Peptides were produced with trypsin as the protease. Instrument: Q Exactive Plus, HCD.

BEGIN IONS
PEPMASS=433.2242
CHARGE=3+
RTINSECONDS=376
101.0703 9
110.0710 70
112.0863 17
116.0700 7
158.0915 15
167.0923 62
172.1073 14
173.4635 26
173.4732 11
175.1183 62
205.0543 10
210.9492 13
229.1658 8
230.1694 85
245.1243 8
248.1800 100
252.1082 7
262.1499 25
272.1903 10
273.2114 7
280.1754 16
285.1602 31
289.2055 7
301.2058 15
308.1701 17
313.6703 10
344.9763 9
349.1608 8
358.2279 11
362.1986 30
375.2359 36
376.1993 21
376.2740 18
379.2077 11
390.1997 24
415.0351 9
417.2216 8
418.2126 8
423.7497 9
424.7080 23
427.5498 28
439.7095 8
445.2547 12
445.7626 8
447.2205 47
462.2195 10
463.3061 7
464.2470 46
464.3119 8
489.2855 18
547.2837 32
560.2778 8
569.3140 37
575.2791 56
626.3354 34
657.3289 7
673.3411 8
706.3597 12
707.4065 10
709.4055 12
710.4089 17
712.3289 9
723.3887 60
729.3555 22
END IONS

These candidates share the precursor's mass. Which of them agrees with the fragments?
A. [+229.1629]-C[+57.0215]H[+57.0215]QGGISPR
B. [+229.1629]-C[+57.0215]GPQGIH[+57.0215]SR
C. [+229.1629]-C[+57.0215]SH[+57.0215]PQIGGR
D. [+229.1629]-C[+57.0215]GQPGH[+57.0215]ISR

D. Matched b and y ions per candidate: 3 for A, 9 for B, 2 for C and 14 for D.

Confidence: 0.90
Ion assignments: 101.0703 (imm(Q)); 110.0710 (imm(H)); 112.0863 (imm(R-NH3)); 158.0915 (y1-NH3+); 175.1183 (y1+); 230.1694 (whole tag); 245.1243 (y2-NH3+); 252.1082 (int(GH[+57.0215])); 262.1499 (y2+); 280.1754 (int(H[+57.0215]I-CO)); 285.1602 (y4++); 308.1701 (int(H[+57.0215]I)); 313.6703 (y5++); 349.1608 (int(PGH[+57.0215])); 362.1986 (y6++); 375.2359 (y3+); 390.1997 (b1+); 417.2216 (y7-H2O++); 427.5498 (prec-NH3+++); 447.2205 (b2+); 462.2195 (b6++); 547.2837 (a3+); 569.3140 (y4+); 575.2791 (b3+); 626.3354 (y5+); 706.3597 (y6-NH3+); 712.3289 (b5-NH3+); 723.3887 (y6+); 729.3555 (b5+)